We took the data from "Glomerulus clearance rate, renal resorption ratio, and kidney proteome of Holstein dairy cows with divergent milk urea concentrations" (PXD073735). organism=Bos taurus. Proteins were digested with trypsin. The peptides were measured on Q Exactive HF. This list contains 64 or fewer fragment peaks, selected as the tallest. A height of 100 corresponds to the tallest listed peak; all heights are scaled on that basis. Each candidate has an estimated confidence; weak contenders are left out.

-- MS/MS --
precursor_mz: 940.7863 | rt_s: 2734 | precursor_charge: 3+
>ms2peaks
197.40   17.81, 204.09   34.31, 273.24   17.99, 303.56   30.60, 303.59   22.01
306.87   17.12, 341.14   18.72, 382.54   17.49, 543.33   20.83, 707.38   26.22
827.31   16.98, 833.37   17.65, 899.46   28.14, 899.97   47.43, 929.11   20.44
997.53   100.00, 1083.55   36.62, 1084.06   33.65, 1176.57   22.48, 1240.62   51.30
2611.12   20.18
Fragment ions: 543.33: y5, 899.46: y20^2+, 997.53: y22^2+, 1083.55: y24^2+, 1176.57: y26^2+, 1240.62: y28^2+, 341.14: b4, 827.31: b10, 899.97: y20^2+ M+1
Assignment: GPGEGAGEGDPVGGRDPGSGSGGASLVPAVTR
Match confidence: 0.60
Alternative assignments: other 0.40
Observed mass: 2819.337 Da